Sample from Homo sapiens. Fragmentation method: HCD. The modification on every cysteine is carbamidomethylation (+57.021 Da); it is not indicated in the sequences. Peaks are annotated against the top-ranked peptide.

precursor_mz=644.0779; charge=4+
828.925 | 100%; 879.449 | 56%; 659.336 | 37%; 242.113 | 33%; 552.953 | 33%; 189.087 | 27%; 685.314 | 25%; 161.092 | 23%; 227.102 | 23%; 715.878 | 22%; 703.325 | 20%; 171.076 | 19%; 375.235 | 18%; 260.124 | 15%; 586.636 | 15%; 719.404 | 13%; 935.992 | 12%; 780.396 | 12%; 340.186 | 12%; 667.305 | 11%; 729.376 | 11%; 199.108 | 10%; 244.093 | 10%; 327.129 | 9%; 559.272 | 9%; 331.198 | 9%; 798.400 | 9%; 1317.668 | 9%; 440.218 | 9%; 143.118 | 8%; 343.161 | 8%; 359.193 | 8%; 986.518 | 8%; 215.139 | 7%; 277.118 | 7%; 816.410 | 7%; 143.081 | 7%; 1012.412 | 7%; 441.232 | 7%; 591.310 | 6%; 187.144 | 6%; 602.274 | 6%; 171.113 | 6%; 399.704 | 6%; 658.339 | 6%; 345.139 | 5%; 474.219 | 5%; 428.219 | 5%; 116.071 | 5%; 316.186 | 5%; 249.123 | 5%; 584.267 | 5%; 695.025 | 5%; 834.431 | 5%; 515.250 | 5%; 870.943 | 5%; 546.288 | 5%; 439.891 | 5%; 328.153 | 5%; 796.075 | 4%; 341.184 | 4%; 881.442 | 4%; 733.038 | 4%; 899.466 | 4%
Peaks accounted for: 375.235 y3, 591.310 y5, 719.404 y6, 834.431 y7, 546.288 y9++, 1317.668 y11, 659.336 y11++, 439.891 y11+++, 715.878 y12++, 780.396 y13++, 828.925 y14++, 552.953 y14+++, 879.449 y15++, 586.636 y15+++, 935.992 y16++, 986.518 y17++, 189.087 b2, 260.124 b3, 359.193 b4, 474.219 b5, 602.274 b6, 703.325 b7, 816.410 b8, 870.943 y15-NH3++, 171.076 b2-H2O, 242.113 b3-H2O, 341.184 b4-H2O, 584.267 b6-H2O, 685.314 b7-H2O, 798.400 b8-H2O, 161.092 a2, 331.198 a4, 143.118 AV-CO internal, 171.113 AV internal, 187.144 TI-CO internal, 199.108 TP internal, 215.139 TI internal, 227.102 PE internal, 244.093 DQ internal, 316.186 TIT internal, 327.129 DQT-H2O internal, 328.153 TPE internal, 340.186 PEL internal, 343.161 VDQ internal, 345.139 DQT internal, 441.232 ITPE internal
Hits:
1. TSAVDQTITPELPEEKDKTDSLR	very strong
Calculated monoisotopic mass: 2572.2868 Da; Backbone bonds with an ion: 16 of 22; Species: Homo sapiens; Neutral mass: 2572.282 Da